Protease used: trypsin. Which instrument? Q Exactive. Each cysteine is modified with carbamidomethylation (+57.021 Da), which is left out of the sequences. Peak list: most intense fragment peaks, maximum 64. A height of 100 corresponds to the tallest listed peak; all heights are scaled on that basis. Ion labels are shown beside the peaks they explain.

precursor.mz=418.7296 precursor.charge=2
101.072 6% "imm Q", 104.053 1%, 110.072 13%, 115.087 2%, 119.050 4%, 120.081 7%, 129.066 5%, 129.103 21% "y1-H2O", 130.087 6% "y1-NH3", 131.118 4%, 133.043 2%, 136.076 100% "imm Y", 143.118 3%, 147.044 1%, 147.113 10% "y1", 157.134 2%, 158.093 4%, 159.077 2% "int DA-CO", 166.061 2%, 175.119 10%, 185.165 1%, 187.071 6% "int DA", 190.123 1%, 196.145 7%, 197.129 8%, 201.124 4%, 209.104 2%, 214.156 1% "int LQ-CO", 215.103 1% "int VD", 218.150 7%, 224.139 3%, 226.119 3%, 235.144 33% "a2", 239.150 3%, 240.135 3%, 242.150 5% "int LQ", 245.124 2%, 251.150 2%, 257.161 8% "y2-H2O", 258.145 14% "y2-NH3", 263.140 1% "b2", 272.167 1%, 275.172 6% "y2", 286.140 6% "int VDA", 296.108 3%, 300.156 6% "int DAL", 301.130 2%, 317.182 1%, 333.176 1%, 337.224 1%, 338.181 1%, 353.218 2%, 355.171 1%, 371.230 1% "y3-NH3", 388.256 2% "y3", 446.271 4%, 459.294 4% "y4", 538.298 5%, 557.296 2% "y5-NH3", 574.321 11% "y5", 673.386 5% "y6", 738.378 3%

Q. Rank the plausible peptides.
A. YVDALQK [99%]

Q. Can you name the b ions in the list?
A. b2.

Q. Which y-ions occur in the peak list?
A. y1, y2, y3, y4, y5 and y6.

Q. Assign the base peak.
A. Identity of m/z 136.076: imm Y - the immonium ion of tyrosine.